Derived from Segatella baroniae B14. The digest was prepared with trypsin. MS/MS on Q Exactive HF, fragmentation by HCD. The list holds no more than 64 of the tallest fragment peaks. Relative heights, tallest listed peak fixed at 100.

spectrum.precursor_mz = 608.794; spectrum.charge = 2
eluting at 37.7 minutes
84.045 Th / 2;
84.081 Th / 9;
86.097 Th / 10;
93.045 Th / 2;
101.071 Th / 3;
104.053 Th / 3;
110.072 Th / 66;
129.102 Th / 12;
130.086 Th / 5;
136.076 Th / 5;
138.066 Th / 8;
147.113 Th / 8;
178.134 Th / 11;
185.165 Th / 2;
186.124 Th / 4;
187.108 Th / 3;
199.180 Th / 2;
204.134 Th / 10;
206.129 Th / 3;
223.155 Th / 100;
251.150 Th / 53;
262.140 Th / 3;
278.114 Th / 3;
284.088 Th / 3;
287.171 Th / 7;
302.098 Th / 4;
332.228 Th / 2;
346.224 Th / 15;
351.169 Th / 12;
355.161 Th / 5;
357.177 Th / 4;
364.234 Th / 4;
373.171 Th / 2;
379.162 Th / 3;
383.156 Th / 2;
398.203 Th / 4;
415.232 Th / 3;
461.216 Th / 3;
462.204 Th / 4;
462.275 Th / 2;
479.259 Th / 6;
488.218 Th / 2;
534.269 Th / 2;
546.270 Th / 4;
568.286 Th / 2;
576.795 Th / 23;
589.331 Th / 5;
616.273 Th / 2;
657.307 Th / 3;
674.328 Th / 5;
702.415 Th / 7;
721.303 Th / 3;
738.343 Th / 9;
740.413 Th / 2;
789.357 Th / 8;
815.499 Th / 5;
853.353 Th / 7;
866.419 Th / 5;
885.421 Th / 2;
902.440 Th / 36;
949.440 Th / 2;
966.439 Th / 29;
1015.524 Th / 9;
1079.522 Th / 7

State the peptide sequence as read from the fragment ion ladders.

The precursor appears at m/z 608.794 with charge 2+; its neutral mass is 1215.573 Da.

y ions, from the C-terminus, starting at water plus a proton (19.018):
y1 147.113: +128.095 = K
y2 204.134: +57.021 = G
y3 351.169: +147.035 = M(+15.99)
y(n) 853.353: +502.184 = a gap, not read here
y(n) 966.439: +113.086 = L/I
y(n) 1079.522: +113.083 = L/I
MH+ - last y ion: 137.06 = H

The b ladder begins at 1.007 (a proton) and is read from the N-terminus:
b2 251.150: +250.143 = maybe H + L/I; order not shown
b3 364.234: +113.084 = L/I
b4 479.259: +115.025 = D
b(n) 866.419: +387.160 = a gap, not read here
Taking water and the last b ion from MH+ leaves 332.15 = a gap, not read here

Putting the steps together: HLLD(387.160 Da)M[Oxidation]GK. This is not a full sequence. L stands for leucine or isoleucine, which have the same mass.

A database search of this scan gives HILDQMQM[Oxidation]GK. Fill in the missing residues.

- QMQ: calculated 387.158, observed 387.160
The whole peptide comes to 1215.574 Da, against 1215.573 measured.

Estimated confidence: near certain
Labelled peaks: 84.05 Q-NH3 immonium | 84.08 K-NH3 immonium | 86.10 L/I immonium | 101.07 Q immonium | 104.05 M immonium | 110.07 H immonium | 129.10 y1-H2O | 130.09 y1-NH3 | 147.11 y1 | 186.12 y2-H2O | 187.11 y2-NH3 | 204.13 y2 | 223.16 a2 | 251.15 b2 | 287.17 y3-CH4SO | 346.22 b3-H2O | 351.17 y3 | 357.18 int. LDQ | 364.23 b3 | 415.23 y4-CH4SO | 461.22 y4-H2O | 462.20 y4-NH3 | 479.26 b4 | 488.22 int. LDQM | 546.27 y5-CH4SO | 576.80 p-CH4SO²⁺ | 674.33 y6-CH4SO | 721.30 y6-NH3 | 789.36 y7-CH4SO | 853.35 y7 | 866.42 b7 | 902.44 y8-CH4SO | 966.44 y8 | 1015.52 y9-CH4SO | 1079.52 y9
Likely co-fragmented peptide: EGDVIIAADGKK (2+, m/z 608.33): 302.10 b3 | 332.23 y3 | 589.33 y6 | 702.42 y7 | 815.50 y8